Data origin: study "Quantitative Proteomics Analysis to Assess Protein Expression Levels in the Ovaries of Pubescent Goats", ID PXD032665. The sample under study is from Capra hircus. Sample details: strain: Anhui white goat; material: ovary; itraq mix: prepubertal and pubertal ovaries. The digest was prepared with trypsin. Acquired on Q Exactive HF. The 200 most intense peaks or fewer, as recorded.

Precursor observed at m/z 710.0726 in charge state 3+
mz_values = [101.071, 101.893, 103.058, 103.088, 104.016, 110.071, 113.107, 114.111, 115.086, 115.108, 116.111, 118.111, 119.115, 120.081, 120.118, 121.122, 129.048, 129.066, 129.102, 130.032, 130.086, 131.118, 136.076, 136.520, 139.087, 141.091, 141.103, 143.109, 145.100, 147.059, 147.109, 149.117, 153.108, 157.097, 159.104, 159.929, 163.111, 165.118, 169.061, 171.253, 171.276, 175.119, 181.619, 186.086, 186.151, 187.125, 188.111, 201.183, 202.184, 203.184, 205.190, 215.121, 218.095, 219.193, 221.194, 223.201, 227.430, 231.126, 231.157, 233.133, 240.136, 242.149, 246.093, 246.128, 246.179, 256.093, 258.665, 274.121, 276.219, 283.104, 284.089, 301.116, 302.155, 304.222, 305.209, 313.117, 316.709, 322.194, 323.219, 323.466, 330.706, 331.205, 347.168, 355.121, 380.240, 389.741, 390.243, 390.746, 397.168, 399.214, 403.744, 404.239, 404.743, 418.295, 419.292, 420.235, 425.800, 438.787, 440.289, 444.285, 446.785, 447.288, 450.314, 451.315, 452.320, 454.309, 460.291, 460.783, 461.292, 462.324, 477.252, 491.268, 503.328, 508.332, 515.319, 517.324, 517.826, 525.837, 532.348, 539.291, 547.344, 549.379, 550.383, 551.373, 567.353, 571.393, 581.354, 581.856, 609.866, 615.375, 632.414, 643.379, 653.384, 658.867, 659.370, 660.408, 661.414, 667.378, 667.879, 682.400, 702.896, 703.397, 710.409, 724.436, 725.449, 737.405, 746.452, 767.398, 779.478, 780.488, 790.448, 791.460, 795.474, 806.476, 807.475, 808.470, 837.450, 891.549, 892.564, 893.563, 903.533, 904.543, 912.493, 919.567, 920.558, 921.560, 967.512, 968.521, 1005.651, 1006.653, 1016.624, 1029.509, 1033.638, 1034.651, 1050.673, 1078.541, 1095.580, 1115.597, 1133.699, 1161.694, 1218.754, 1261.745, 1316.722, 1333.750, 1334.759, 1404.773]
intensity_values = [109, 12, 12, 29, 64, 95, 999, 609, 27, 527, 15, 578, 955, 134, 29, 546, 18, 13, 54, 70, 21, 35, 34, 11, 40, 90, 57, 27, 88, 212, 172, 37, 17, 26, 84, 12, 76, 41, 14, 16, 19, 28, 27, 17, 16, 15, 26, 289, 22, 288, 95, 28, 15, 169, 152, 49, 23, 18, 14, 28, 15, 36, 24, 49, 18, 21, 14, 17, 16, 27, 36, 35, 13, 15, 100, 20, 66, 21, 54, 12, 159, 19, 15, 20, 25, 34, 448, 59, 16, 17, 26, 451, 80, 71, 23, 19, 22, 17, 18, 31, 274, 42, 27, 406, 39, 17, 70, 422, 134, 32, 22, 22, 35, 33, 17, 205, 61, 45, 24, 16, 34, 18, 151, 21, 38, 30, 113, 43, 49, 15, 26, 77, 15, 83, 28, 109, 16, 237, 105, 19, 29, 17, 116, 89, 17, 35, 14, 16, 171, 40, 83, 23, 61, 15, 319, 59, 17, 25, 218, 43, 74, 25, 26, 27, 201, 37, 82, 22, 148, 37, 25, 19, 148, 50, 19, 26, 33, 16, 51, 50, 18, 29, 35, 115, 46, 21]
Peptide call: (itraq8)-RAQFILQGDAC(pam)VK(itraq8) - strong
Modified residues: an iTRAQ 8-plex tag on the N-terminus, propionamide on C11 and an iTRAQ 8-plex tag on K13 | Monoisotopic mass: 2127.2084 Da | Precursor mass error: -5.8 ppm | Share of listed intensity explained: 64%
Annotation: [(101.071, "immonium Q"), (113.107, "tag reporter"), (114.111, "tag reporter"), (115.108, "tag reporter"), (116.111, "tag reporter"), (118.111, "tag reporter"), (119.115, "tag reporter"), (120.118, "tag reporter"), (121.122, "tag reporter"), (186.086, "internal QG"), (231.157, "b1(2+)"), (242.149, "internal LQ"), (246.128, "internal C(pam)V-CO"), (274.121, "internal C(pam)V"), (301.116, "internal QGD"), (305.209, "intact tag"), (322.194, "b3-NH3(2+)"), (330.706, "b3(2+)"), (331.205, "b3(2+) iso1"), (347.168, "internal AQF"), (404.239, "b4(2+)"), (404.743, "b4(2+) iso1"), (451.315, "y1"), (452.320, "y1 iso1"), (460.783, "b5(2+)"), (515.319, "b2-NH3"), (517.324, "b6(2+)"), (517.826, "b6(2+) iso1"), (532.348, "b2"), (539.291, "y7-H2O(2+)"), (550.383, "y2"), (581.354, "b7(2+)"), (581.856, "b7(2+) iso1"), (609.866, "b8(2+)"), (632.414, "a3"), (643.379, "b3-NH3"), (658.867, "b9-NH3(2+)"), (659.370, "b9-NH3(2+) iso1"), (660.408, "b3"), (661.414, "b3 iso1"), (667.378, "b9(2+)"), (667.879, "b9(2+) iso1"), (702.896, "b10(2+)"), (703.397, "b10(2+) iso1"), (724.436, "y3"), (779.478, "a4"), (780.488, "a4 iso1"), (790.448, "b4-NH3"), (795.474, "y4"), (807.475, "b4"), (892.564, "a5"), (893.563, "a5 iso1"), (903.533, "b5-NH3"), (904.543, "b5-NH3 iso1"), (920.558, "b5"), (921.560, "b5 iso1"), (967.512, "y6"), (968.521, "y6 iso1"), (1005.651, "a6"), (1006.653, "a6 iso1"), (1016.624, "b6-NH3"), (1033.638, "b6"), (1078.541, "y7-NH3"), (1095.580, "y7"), (1133.699, "a7"), (1161.694, "b7"), (1316.722, "b9-NH3"), (1333.750, "b9"), (1334.759, "b9 iso1"), (1404.773, "b10")]